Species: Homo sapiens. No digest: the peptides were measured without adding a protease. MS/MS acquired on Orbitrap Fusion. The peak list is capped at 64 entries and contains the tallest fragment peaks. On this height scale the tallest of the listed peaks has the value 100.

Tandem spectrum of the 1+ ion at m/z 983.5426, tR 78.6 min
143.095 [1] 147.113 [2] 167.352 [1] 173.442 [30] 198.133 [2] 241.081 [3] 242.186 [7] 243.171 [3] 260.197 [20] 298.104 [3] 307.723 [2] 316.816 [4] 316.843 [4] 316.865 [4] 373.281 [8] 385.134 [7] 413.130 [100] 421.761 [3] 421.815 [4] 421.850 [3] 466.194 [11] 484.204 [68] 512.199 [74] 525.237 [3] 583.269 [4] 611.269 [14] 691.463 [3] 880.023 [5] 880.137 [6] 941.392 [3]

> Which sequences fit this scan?
(-17.03)-QEGDVVLKI
Confidence: secure

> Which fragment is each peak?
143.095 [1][?] 147.113 [2][?] 167.352 [1][?] 173.442 [30][?] 198.133 [2][?] 241.081 [3][b2+] 242.186 [7][y2-H2O+] 243.171 [3][?] 260.197 [20][y2+] 298.104 [3][b3+] 307.723 [2][?] 316.816 [4][?] 316.843 [4][?] 316.865 [4][?] 373.281 [8][y3+] 385.134 [7][a4+] 413.130 [100][b4+] 421.761 [3][?] 421.815 [4][?] 421.850 [3][?] 466.194 [11][?] 484.204 [68][a5+] 512.199 [74][b5+] 525.237 [3][?] 583.269 [4][a6+] 611.269 [14][b6+] 691.463 [3][?] 880.023 [5][?] 880.137 [6][?] 941.392 [3][?]